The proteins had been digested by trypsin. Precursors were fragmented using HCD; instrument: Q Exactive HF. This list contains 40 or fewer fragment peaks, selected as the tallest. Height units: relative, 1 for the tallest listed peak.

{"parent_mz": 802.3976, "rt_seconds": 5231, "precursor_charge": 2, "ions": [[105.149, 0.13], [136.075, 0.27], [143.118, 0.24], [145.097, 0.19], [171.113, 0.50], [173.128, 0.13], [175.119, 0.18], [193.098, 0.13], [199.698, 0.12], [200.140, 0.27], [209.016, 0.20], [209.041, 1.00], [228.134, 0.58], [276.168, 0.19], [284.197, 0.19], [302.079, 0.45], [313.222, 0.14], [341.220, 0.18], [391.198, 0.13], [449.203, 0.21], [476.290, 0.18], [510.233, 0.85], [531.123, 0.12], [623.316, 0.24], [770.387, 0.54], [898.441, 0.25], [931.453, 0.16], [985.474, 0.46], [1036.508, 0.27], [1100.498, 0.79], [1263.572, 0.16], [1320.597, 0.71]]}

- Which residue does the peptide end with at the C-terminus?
  Arginine [R].

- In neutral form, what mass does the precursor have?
  1602.781 Da, from (m/z − 1.00728) × 2.

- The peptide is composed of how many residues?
  14 residues.

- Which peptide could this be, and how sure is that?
  1. GLIGYDSQFLSM[Oxidation]TR [high, 90%]

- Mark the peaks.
  136.075 (imm(Y)), 143.118 (a2), 171.113 (b2), 175.119 (y1), 276.168 (y2), 284.197 (b3), 313.222 (a4), 341.220 (b4), 449.203 (internal IGYD), 510.233 (y4), 623.316 (y5), 770.387 (y6), 898.441 (y7), 985.474 (y8), 1036.508 (y9-64), 1100.498 (y9), 1263.572 (y10), 1320.597 (y11)

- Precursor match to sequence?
  That is an error of +5.9 ppm, since the calculated m/z is 802.3929.

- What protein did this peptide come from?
  Large ribosomal subunit assembly factor BipA (bipA, A0A3Q8D0L2, Liquorilactobacillus nagelii), residues 451 to 464 (not unique: other genes encoding it, 1).

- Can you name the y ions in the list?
  y1, y2, y4, y5, y6, y7, y8, y9, y10 and y11.

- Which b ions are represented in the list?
  b2, b3 and b4.